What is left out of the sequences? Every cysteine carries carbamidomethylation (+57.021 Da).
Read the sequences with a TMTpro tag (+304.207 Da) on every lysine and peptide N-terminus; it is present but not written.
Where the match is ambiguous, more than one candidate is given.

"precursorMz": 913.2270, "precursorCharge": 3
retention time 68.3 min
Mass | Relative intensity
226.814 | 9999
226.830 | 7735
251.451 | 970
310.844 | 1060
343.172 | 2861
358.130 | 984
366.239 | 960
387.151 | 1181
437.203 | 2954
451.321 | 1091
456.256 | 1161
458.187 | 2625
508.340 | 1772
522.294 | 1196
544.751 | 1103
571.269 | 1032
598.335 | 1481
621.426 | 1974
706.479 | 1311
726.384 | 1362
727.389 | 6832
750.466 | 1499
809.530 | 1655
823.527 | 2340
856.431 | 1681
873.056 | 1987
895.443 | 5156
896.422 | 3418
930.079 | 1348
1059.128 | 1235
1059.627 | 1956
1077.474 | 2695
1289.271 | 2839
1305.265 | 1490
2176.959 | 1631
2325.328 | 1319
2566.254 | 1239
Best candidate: KKIEAYVNEEIGK - 0.99
Modifications: only the fixed ones; Elemental formula: C100[13C]28H213N21[15N]8O34; Bonds covered: 8 of 12; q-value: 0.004; Species: Bdellovibrio bacteriovorus; Precursor neutral mass: 2736.659 Da; Order not shown by the fragments: K1-E4, A5-Y6
Peak labels: b6 2+ = 823.527 | b7 2+ = 873.056 | y3 = 621.426 | b10 2+ M+1 = 1059.627 | y2 = 508.340 | y4 = 750.466 | b8 2+ = 930.079 | b4 2+ = 706.479 | b10 2+ = 1059.128 | y1 = 451.321

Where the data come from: The sample was taken from Bdellovibrio bacteriovorus HD100. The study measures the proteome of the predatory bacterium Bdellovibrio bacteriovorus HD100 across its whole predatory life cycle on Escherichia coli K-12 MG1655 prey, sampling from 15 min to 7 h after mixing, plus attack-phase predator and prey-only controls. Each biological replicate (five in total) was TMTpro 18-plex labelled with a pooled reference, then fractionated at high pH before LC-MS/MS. The sample: strain: HD100 and K-12 MG1655; material: cell pellet; genotype: wild type; medium: Ca/HEPES buffer. Proteins were proteolysed with trypsin. MS instrument: Orbitrap Fusion Lumos.